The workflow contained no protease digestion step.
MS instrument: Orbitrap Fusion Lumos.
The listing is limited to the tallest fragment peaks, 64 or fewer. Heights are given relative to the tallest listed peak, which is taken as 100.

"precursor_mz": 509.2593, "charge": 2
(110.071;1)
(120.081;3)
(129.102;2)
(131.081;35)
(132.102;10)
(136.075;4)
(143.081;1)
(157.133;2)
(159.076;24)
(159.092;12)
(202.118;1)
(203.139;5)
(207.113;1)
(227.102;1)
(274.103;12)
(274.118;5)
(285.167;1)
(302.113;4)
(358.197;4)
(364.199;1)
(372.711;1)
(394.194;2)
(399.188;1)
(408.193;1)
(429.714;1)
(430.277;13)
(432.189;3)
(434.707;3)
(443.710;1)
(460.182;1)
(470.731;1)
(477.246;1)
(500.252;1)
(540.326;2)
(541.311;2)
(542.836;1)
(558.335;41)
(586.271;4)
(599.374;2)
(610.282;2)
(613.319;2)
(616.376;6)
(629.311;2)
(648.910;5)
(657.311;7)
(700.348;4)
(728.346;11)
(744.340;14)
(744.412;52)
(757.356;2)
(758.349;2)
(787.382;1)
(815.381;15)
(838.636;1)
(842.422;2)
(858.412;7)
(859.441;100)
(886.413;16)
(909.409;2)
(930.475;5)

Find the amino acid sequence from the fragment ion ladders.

Neutral mass 1016.504 Da (precursor m/z 509.2593, 2+).

y ladder from the C-terminus, baseline water + proton = 19.018:
y1 132.102: +113.084 = L/I
y2 203.139: +71.037 = A
y4 430.277: +227.138 = perhaps A + R, or L/I + N, or Q + V (order unknown)
y5 558.335: +128.058 = Q
y6 744.412: +186.077 = W
y7 859.441: +115.029 = D
y8 930.475: +71.034 = A
MH+ exceeds the last y ion by 87.04, corresponding to S

From a start of one proton (1.007), the b ions read from the N-terminal end:
b2 159.076: +158.069 = perhaps A + S, or G + T (order unknown)
b3 274.103: +115.027 = D
b4 460.182: +186.079 = W
b6 744.340: +284.158 = perhaps Q + R (order unknown)
b7 815.381: +71.041 = A
b8 886.413: +71.032 = A
What remains between the final b ion and the whole peptide (MH+, less water)? 113.09 = L/I

Given the precursor mass, the b ion at 744.340 and the y ion at 430.277 break bonds that are 156.10 apart: R

So the match is SADWQRAAL, and its mass works out to 1016.504 Da. Note that the steps do not separate L from I.

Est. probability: 99%
Peaks accounted for: 132.10 (y1), 203.14 (y2), 430.28 (y4), 558.34 (y5), 744.41 (y6), 372.71 (y6^2+), 859.44 (y7), 930.48 (y8), 159.08 (b2), 274.10 (b3), 460.18 (b4), 744.34 (b6), 815.38 (b7), 408.19 (b7^2+), 886.41 (b8), 443.71 (b8^2+), 541.31 (y5-17), 364.20 (y6-17^2+), 399.19 (b7-18^2+), 434.71 (b8-18^2+), 131.08 (a2), 432.19 (a4), 787.38 (a7), 500.25 (precursor-18^2+), 143.08 (AA internal), 274.12 (DW-28 internal), 285.17 (QR internal), 302.11 (DW internal), 586.27 (DWQR internal), 159.09 (imm. W)